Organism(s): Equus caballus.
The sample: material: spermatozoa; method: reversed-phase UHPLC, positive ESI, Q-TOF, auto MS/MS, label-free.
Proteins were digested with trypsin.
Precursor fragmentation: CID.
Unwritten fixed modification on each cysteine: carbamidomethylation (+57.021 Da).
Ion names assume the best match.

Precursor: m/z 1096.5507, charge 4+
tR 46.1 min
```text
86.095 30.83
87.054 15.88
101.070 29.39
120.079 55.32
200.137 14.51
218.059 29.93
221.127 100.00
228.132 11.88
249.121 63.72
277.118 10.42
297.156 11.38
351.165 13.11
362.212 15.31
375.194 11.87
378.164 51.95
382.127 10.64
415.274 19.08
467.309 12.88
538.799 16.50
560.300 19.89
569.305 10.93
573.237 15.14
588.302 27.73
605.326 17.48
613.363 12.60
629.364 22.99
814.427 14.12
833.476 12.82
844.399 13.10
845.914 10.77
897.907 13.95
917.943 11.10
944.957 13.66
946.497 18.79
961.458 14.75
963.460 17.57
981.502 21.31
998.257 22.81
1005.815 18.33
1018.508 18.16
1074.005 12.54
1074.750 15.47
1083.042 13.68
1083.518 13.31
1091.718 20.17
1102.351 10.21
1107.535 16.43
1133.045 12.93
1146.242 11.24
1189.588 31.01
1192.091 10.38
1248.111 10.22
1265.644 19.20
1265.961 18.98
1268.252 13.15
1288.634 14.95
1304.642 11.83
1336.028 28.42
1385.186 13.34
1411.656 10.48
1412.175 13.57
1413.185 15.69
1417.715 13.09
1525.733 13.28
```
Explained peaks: {"917.94": "y15++", "961.46": "y16++ +S", "1133.05": "y19++ +TEL", "1189.59": "y20++ +L", "1412.18": "y24++", "1525.73": "y26++ +NL", "1265.96": "y32+++", "249.12": "b2 +TF", "378.16": "b3 +E", "588.30": "b5 +PL", "1074.01": "y18-NH3++", "221.13": "a2", "200.14": "int(IN-CO)", "218.06": "int(GC)", "228.13": "int(IN)", "277.12": "int(FE)", "86.10": "immonium L/I", "87.05": "immonium N", "101.07": "immonium Q", "120.08": "immonium F"}
Plausible peptides:
1) TFEPLPFLQFINLGCN(+0.98)LLTELSFGTFQAWHGMQFLHK (confidence 45%)
2) TFEPLPFLQFIN(+0.98)LGCNLLTELSFGTFQAWHGMQFLHK (confidence 30%)
3) TFEPLPFLQFINLGCNLLTELSFGTFQAWHGMQFLHK isolated at M+1 (confidence 10%)
Protein's organism: Equus caballus
Observed mass: 4382.174 Da